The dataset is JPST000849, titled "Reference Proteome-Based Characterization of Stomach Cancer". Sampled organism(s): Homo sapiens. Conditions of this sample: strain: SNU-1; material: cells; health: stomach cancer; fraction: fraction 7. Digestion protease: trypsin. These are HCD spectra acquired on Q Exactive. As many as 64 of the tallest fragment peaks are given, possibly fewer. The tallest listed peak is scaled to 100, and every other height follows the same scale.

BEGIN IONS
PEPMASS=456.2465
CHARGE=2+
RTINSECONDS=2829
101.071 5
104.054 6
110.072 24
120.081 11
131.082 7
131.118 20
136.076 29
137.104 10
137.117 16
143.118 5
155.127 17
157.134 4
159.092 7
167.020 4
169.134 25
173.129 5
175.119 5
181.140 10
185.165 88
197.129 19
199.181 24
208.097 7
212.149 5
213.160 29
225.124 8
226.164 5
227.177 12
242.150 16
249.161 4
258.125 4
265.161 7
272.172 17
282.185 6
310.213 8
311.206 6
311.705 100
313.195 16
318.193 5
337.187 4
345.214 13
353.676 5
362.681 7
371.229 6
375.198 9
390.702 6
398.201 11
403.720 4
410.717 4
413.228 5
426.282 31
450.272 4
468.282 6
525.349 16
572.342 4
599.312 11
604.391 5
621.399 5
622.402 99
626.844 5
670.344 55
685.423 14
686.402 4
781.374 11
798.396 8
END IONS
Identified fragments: y1+ +R(+6) at 181.14; y2+ +T at 282.19; y3+ +M at 413.23; y4+ +W at 599.31; y5+ +A at 670.34; y6+ +Q at 798.40; b2+ +LQ at 242.15; y2-NH3+ at 265.16; y6-NH3+ at 781.37; y6-H2O++ at 390.70; b2-NH3+ at 225.12; Q immonium at 101.07; M immonium at 104.05; W immonium at 159.09
Possible sequences:
1. LQAWMTR(+6) (prob. 0.99)
Mods: a heavy SILAC label on R7 | Calculated monoisotopic mass: 910.4790 Da | Error: -0.6 ppm | Share of listed intensity explained: 17% | Cleavages seen: 6 of 6 | Source protein: Sorting nexin-9 (SNX9, Q9Y5X1) | Organism: Homo sapiens | Neutral mass: 910.478 Da | Order not fixed by the main ion series: none